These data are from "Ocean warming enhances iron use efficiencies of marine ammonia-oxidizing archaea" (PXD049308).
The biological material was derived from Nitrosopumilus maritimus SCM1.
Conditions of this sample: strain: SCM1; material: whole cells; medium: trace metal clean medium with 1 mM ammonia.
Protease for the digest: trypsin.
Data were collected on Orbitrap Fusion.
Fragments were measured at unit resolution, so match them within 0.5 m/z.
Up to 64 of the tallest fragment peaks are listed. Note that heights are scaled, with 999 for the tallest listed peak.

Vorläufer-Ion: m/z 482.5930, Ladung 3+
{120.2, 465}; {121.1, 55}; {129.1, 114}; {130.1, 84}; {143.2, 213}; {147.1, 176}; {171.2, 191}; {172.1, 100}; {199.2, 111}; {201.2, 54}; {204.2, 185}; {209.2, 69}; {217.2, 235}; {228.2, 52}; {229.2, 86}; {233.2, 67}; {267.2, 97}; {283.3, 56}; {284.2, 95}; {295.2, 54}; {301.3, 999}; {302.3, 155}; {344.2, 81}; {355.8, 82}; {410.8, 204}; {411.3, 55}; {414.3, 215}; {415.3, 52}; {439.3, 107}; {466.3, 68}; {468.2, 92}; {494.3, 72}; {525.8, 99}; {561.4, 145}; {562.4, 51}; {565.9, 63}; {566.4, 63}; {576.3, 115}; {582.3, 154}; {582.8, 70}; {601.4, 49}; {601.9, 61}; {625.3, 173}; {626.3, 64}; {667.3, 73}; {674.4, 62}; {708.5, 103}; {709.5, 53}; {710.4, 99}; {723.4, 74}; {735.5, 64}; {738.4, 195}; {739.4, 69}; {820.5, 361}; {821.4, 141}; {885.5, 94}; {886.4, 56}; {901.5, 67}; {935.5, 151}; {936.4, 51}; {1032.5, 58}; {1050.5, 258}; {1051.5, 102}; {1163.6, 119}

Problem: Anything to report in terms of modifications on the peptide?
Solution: Modifications to report: none.

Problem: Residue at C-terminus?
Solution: Lysine [K].

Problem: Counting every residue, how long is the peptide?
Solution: 13 residues.

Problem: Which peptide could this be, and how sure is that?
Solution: MIAHDGIFFLPGK [very strong]

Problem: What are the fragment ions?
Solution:
  301.3 y3
  120.2 immonium F
  217.2 a2
  414.3 y4
  738.4 b7
  204.2 y2
  147.1 y1
  625.3 b6
  561.4 y5
  129.1 y1-H2O
  708.5 y6
  284.2 y3-NH3
  885.5 b8
  739.4 b7 13C
  626.3 b6 13C
  565.9 y10++
  1032.5 b9
  886.4 b8 13C
  283.3 y3-H2O
  411.3 y7++
  709.5 y6 13C
  415.3 y4 13C
  562.4 y5 13C
  601.4 y11++